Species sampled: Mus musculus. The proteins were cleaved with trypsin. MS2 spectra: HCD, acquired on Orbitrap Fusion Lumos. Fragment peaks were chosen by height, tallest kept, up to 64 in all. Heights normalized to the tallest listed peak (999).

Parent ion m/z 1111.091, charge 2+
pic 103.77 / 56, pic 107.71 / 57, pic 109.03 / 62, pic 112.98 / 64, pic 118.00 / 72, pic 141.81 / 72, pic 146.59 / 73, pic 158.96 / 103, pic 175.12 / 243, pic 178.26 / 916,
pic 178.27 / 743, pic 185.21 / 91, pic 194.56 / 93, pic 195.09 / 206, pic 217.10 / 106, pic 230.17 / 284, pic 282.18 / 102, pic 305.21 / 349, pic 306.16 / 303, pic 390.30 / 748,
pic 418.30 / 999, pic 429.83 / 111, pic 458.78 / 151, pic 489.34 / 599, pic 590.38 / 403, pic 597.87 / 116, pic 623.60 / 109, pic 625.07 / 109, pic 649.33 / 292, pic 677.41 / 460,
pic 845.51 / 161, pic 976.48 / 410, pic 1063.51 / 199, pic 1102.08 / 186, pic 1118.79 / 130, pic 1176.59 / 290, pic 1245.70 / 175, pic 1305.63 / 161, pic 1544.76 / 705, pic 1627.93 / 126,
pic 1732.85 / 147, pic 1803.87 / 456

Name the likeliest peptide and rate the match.
[TMTpro]-IATSPAAELSPTELTEMR
P(correct): 99%

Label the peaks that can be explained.
175.12 = y1 | 306.16 = y2 | 649.33 = y5 | 976.48 = y8 | 1063.51 = y9 | 1176.59 = y10 | 1305.63 = y11 | 1544.76 = y14 | 1732.85 = y16 | 1803.87 = y17 | 418.30 = b1 | 489.34 = b2 | 590.38 = b3 | 677.41 = b4 | 845.51 = b6 | 1245.70 = b10 | 390.30 = a1 | 1102.08 = precursor-H2O++ | 305.21 = tag ion

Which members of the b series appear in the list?
b1, b2, b3, b4, b6 and b10.

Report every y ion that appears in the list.
y1, y2, y5, y8, y9, y10, y11, y14, y16 and y17.

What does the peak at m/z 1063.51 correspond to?
That peak, m/z 1063.51, is y9: the last 9 residues (SPTELTEMR), charge 1+.